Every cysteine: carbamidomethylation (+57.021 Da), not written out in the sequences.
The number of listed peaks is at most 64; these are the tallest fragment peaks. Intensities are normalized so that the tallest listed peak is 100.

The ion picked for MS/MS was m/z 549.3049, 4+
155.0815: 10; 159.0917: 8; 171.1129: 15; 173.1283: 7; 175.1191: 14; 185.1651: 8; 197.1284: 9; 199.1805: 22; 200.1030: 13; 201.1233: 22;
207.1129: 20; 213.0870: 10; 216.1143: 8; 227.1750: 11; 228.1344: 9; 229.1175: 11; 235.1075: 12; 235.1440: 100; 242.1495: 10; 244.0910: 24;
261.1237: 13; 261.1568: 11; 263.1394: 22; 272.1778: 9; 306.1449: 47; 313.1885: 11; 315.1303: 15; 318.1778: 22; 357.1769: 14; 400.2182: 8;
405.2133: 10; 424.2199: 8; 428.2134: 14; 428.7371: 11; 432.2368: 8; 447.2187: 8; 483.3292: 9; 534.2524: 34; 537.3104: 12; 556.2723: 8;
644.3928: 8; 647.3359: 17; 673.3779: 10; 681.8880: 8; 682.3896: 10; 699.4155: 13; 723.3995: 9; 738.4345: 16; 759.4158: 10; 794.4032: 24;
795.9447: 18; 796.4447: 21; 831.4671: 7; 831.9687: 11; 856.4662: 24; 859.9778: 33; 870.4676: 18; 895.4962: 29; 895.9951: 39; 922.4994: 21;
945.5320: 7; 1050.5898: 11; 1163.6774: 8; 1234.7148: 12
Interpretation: AAYVAGADLQALKKFISEGNK - 0.99
Matched intensity: 52% | Measured neutral mass: 2193.190 Da
Fragment annotation: {"261.1568": "y2", "318.1778": "y3", "447.2187": "y4", "534.2524": "y5", "647.3359": "y6", "794.4032": "y7", "922.4994": "y8", "1050.5898": "y9", "1163.6774": "y10", "1234.7148": "y11", "681.8880": "y12++", "738.4345": "y13++", "795.9447": "y14++", "831.4671": "y15++", "859.9778": "y16++", "895.4962": "y17++", "306.1449": "b3", "405.2133": "b4", "673.3779": "y12-NH3++", "200.1030": "internal AGA", "228.1344": "internal VAG", "244.0910": "internal GAD", "313.1885": "internal LQA", "315.1303": "internal AGAD", "357.1769": "internal DLQ", "428.2134": "internal ADLQ", "682.3896": "y12++ isotope", "796.4447": "y14++ isotope", "831.9687": "y15++ isotope", "895.9951": "y17++ isotope"}

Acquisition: Proteins were cut into peptides with trypsin. The mass spectrometer was Q Exactive.